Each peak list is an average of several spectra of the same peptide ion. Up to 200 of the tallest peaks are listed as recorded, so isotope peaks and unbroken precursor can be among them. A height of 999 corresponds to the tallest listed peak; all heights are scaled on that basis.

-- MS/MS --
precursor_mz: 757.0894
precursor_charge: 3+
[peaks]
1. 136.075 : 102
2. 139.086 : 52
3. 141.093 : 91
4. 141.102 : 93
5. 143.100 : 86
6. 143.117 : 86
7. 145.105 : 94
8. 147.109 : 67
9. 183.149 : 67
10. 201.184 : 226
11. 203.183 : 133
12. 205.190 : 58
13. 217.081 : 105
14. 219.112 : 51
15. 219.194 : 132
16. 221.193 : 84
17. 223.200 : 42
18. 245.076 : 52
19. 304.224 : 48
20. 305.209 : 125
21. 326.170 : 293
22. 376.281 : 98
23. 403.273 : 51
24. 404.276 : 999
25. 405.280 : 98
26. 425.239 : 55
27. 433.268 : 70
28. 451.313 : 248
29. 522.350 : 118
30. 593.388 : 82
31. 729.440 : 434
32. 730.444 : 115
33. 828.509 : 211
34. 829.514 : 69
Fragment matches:
  451.313 y1 +K[iTRAQ8plex]
  522.350 y2 +A
  593.388 y3 +A
  404.276 b1 +[iTRAQ8plex]-V
  729.440 b4 +PID
  828.509 b5 +V
  376.281 a1
  217.081 int(TD)
  219.112 int(FA)
  245.076 int(DE)
  326.170 int(PID)
  425.239 int(PIDV)
  305.209 tag ion
  405.280 b1 isotope
  730.444 b4 isotope
  829.514 b5 isotope
Best match: [iTRAQ8plex]-VPIDVFAGITDEDAAK[iTRAQ8plex]
Conf.: good
Modified residues: an iTRAQ 8-plex tag on the N-terminus and an iTRAQ 8-plex tag on K16
Chemical formula: C88[13C]14H165N23[15N]2O32
Calculated mass: 2268.2463 Da
Matched intensity: 67%
Cleavages seen: 6 of 15
Taxon: Arabidopsis thaliana
Stretches of unproven order: P2-D4, F6-D13

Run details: The sample derives from Arabidopsis thaliana. Tandem mass spectra were obtained by HCD.